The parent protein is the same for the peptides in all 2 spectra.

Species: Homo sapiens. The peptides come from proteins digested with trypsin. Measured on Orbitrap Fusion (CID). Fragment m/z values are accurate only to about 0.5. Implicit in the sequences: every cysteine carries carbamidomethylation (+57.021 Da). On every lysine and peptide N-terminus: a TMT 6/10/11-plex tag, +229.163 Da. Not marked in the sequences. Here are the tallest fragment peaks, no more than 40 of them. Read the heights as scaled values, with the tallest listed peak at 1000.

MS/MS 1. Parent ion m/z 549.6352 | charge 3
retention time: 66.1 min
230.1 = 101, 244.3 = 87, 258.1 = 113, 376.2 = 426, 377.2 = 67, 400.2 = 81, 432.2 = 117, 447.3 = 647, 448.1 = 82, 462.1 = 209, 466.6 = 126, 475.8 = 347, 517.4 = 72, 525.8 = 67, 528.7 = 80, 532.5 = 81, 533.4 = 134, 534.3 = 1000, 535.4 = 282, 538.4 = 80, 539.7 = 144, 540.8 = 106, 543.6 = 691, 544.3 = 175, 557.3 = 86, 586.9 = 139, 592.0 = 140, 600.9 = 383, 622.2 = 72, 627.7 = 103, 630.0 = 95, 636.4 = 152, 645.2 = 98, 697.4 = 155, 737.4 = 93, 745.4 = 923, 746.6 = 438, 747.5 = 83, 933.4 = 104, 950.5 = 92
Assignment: REFSGGSYSAK
Probability correct: 99%
Other possibilities: n/a
Fragment annotation: 376.2 (y1), 447.3 (y2), 534.3 (y3), 697.4 (y4), 258.1 (b2(2+)), 432.2 (b6(2+)), 950.5 (b7), 475.8 (b7(2+)), 557.3 (b8(2+)), 600.9 (b9(2+)), 636.4 (b10(2+)), 517.4 (y3-NH3), 622.2 (y10-H2O(2+)), 592.0 (b9-H2O(2+)), 543.6 (precursor-H2O(3+)), 377.2 (y1 13C), 535.4 (y3 13C)

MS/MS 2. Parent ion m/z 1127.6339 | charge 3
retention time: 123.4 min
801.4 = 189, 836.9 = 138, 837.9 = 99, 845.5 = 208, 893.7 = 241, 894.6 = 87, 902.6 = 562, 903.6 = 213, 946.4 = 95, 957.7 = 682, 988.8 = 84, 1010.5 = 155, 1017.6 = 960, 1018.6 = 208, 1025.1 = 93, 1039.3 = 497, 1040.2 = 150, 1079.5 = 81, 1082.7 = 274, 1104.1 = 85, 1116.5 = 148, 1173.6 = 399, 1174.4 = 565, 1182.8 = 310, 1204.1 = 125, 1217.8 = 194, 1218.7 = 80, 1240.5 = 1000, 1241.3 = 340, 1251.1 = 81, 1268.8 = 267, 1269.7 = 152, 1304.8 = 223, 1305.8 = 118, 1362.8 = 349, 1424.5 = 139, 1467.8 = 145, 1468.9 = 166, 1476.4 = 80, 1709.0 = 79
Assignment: KLQESTQTVQALQYSTVDGPLTASK
Probability correct: 99%
Other possibilities: n/a
Fragment annotation: 845.5 (y6), 902.6 (y7), 1017.6 (y8), 1217.8 (y10), 1304.8 (y11), 1467.8 (y12), 1709.0 (y14), 801.4 (b10(2+)), 836.9 (b11(2+)), 893.7 (b12(2+)), 1039.3 (b14(2+)), 1082.7 (b15(2+)), 1182.8 (b17(2+)), 1240.5 (b18(2+)), 1268.8 (b19(2+)), 1424.5 (b22(2+)), 1173.6 (b17-H2O(2+)), 957.7 (b13(2+) or b4), 903.6 (y7 13C), 1018.6 (y8 13C), 1218.7 (y10 13C), 1305.8 (y11 13C), 1468.9 (y12 13C)

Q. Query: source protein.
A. Serine/threonine-protein kinase MRCK alpha (CDC42BPA, Q5VT25).